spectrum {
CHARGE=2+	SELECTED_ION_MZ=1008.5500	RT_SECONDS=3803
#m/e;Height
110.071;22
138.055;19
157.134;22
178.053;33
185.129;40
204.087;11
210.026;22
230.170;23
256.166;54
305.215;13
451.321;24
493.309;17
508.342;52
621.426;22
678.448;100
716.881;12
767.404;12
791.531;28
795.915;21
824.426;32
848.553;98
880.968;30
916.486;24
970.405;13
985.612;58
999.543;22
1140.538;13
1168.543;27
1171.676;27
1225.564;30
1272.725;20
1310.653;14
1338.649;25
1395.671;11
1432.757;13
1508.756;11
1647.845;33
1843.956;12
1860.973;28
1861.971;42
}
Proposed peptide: ALALGGTC(cam)TGEHGIGLGK(tmtpro) (0.99)
Calculated mass: 2015.0795 Da; Error: +3.0 ppm; Share of listed intensity explained: 79%; Bond coverage: 15 of 17; Measured neutral mass: 2015.085 Da; Residues the ladder does not order: A1-L2, G10-E11
Assignments:
y4 678.448
y6 848.553
y7 985.612
b3 256.166
y2 508.342
b2 185.129
y14 1647.845
y14 2+ 824.426
y15 2+ 880.968
b13 1225.564
y5 791.531
y9 1171.676
b12 1168.543
b14 1338.649
y1 451.321
y16 2+ 916.486
a2 157.134
y3 621.426
imm(H) 110.071
parent-H2O 2+ 999.543
y13 2+ 795.915
y10 1272.725
a14 1310.653
cleaved tag 305.215
y11 1432.757
y11 2+ 716.881
y12 2+ 767.404
b16 1508.756
b15 1395.671

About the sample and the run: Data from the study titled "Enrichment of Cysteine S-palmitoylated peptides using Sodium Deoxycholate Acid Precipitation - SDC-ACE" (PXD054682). Species in the dataset: Acyrthosiphon pisum and Mus musculus. Digest: trypsin. Fragmented using HCD.